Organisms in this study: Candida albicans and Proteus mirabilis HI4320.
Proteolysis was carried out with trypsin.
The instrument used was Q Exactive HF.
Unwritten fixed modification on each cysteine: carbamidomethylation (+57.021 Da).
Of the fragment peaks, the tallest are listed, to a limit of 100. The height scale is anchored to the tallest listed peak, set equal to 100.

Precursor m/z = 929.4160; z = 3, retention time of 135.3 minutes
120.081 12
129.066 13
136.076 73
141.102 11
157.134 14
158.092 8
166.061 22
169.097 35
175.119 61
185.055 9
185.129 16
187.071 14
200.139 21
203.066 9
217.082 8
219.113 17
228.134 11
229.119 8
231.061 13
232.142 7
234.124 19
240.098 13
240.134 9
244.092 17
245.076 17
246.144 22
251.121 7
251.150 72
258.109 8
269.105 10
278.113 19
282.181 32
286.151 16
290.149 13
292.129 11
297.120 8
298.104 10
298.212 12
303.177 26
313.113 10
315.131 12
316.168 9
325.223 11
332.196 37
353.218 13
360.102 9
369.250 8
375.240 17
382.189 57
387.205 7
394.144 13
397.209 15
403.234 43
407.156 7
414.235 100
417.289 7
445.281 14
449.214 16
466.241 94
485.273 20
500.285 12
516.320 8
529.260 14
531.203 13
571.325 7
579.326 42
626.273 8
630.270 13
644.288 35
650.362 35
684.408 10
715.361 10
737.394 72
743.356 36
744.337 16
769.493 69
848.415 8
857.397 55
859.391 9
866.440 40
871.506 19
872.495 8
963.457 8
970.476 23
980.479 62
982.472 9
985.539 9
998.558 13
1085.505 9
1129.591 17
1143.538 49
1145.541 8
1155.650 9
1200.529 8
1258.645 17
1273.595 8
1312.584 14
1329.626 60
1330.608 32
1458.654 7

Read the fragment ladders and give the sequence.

A neutral mass of 2785.226 Da follows from the precursor at m/z 929.4160 with charge 3+.

y ions in order from the C-terminus, measured from water plus a proton (19.018):
y1 175.119: +156.101 = R
y2 303.177: +128.058 = Q
y3 466.241: +163.064 = Y
y4 579.326: +113.085 = L/I
y5 650.362: +71.036 = A
y6 737.394: +87.032 = S
y7 866.440: +129.046 = E
y8 980.479: +114.039 = N
y9 1143.538: +163.059 = Y
Gap from the last y ion to MH+: 1642.70 = a stretch that the mass alone does not identify

b ions: N-terminus first, starting mass one proton (1.007):
b2 251.150: +250.143 = a mass that would fit H + L/I
b3 382.189: +131.039 = M
b4 529.260: +147.071 = F
b5 644.288: +115.028 = D
b6 743.356: +99.068 = V
b7 857.397: +114.041 = N
b8 970.476: +113.079 = L/I
b9 1085.505: +115.029 = D
b10 1200.529: +115.024 = D

The complement of y 1143.538 lies 443.17 from b 1200.529: a stretch that the mass alone does not identify

Combined: [gap 250.143]MFDVNLDD[gap 443.17]YNESALYQR. These steps give only the mass of each gap. Leu and Ile weigh the same, so both are written L.

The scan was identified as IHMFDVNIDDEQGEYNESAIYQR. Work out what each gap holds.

IH accounts for the 250.143 gap (calc. 250.143).
EQGE accounts for the 443.17 gap (calc. 443.165).
Peptide mass: 2785.229 Da (calculated).

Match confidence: 99%
Fragment assignments:
120.081: immonium F
136.076: immonium Y
157.134: internal-AI-CO
158.092: y1-NH3+
175.119: y1+
185.129: internal-AI
187.071: internal-GE
200.139: internal-NI-CO
203.066: internal-DD-CO
217.082: internal-ES
228.134: internal-NI
229.119: internal-ID
231.061: internal-DD
240.098: internal-EQ-H2O
244.092: internal-NE
245.076: internal-DE
251.150: b2+
258.109: internal-EQ
269.105: internal-HM
278.113: internal-YN
286.151: y2-NH3+
292.129: internal-YQ
297.120: internal-EQG-H2O
303.177: y2+
315.131: internal-EQG
360.102: internal-DDE
382.189: b3+
394.144: internal-MFD
407.156: internal-EYN
449.214: y3-NH3+
466.241: y3+
529.260: b4+
531.203: internal-HMFD
579.326: y4+
626.273: b5-H2O+
644.288: b5+
650.362: y5+
715.361: a6+
737.394: y6+
743.356: b6+
848.415: y7-H2O+
857.397: b7+
866.440: y7+
963.457: y8-NH3+
970.476: b8+
980.479: y8+
1085.505: b9+
1143.538: y9+
1200.529: b10+
1312.584: y11-NH3+